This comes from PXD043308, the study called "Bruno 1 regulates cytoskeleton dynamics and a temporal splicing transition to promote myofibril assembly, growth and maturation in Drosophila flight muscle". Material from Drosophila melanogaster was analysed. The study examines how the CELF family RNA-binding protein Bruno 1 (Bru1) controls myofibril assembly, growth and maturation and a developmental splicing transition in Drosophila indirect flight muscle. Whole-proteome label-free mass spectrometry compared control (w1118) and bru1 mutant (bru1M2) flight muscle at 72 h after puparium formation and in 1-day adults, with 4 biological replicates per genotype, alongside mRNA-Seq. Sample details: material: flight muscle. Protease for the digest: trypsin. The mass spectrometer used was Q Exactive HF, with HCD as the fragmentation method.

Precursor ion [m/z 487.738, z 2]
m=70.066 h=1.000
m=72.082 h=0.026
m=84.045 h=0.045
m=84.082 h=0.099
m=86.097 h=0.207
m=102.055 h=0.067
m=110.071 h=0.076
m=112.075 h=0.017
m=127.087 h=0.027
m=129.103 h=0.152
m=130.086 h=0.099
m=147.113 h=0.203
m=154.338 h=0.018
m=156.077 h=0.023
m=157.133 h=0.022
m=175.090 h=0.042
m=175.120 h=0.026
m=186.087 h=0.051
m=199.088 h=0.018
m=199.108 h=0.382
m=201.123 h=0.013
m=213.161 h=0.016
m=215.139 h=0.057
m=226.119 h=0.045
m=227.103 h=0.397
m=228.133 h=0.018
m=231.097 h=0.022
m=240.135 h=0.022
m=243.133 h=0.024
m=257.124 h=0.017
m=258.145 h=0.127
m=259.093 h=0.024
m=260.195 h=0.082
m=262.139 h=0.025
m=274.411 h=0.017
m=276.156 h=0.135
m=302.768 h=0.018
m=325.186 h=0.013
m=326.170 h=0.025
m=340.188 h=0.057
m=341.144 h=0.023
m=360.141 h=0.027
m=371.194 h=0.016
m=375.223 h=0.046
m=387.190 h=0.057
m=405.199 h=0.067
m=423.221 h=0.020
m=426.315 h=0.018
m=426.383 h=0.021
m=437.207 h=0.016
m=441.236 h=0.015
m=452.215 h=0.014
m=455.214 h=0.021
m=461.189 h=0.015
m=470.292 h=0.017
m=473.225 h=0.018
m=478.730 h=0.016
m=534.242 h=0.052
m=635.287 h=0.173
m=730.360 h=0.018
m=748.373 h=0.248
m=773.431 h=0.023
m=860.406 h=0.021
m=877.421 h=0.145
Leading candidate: PELTEEEK
Certainty: 99%
Other candidates: none in contention
Formula: C41H67N9O18; Intensity explained: 81%; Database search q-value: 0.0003; Peptide ends: one end was not made by the enzyme
Annotated peaks:
m=70.066 h=1.000 "Imm-P"
m=72.082 h=0.026 "none"
m=84.045 h=0.045 "Imm-E-H2O"
m=84.082 h=0.099 "Imm-K-NH3"
m=86.097 h=0.207 "Imm-L/I"
m=102.055 h=0.067 "Imm-E"
m=110.071 h=0.076 "none"
m=112.075 h=0.017 "none"
m=127.087 h=0.027 "none"
m=129.103 h=0.152 "y_1-H2O"
m=130.086 h=0.099 "y_1-NH3"
m=147.113 h=0.203 "y_1"
m=154.338 h=0.018 "none"
m=156.077 h=0.023 "none"
m=157.133 h=0.022 "none"
m=175.090 h=0.042 "none"
m=175.120 h=0.026 "none"
m=186.087 h=0.051 "none"
m=199.088 h=0.018 "none"
m=199.108 h=0.382 "a_2"
m=201.123 h=0.013 "none"
m=213.161 h=0.016 "none"
m=215.139 h=0.057 "internal LT"
m=226.119 h=0.045 "none"
m=227.103 h=0.397 "b_2"
m=228.133 h=0.018 "none"
m=231.097 h=0.022 "internal TE"
m=240.135 h=0.022 "none"
m=243.133 h=0.024 "internal EL"
m=257.124 h=0.017 "none"
m=258.145 h=0.127 "y_2-H2O"
m=259.093 h=0.024 "internal EE"
m=260.195 h=0.082 "none"
m=262.139 h=0.025 "none"
m=274.411 h=0.017 "none"
m=276.156 h=0.135 "y_2"
m=302.768 h=0.018 "none"
m=325.186 h=0.013 "none"
m=326.170 h=0.025 "none"
m=340.188 h=0.057 "b_3"
m=341.144 h=0.023 "none"
m=360.141 h=0.027 "internal TEE"
m=371.194 h=0.016 "none"
m=375.223 h=0.046 "none"
m=387.190 h=0.057 "y_3-H2O"
m=405.199 h=0.067 "y_3"
m=423.221 h=0.020 "b_4-H2O"
m=426.315 h=0.018 "none"
m=426.383 h=0.021 "none"
m=437.207 h=0.016 "none"
m=441.236 h=0.015 "b_4"
m=452.215 h=0.014 "none"
m=455.214 h=0.021 "none"
m=461.189 h=0.015 "none"
m=470.292 h=0.017 "none"
m=473.225 h=0.018 "internal ELTE"
m=478.730 h=0.016 "precursor-H2O(2+)"
m=534.242 h=0.052 "y_4"
m=635.287 h=0.173 "y_5"
m=730.360 h=0.018 "y_6-H2O"
m=748.373 h=0.248 "y_6"
m=773.431 h=0.023 "none"
m=860.406 h=0.021 "none"
m=877.421 h=0.145 "y_7"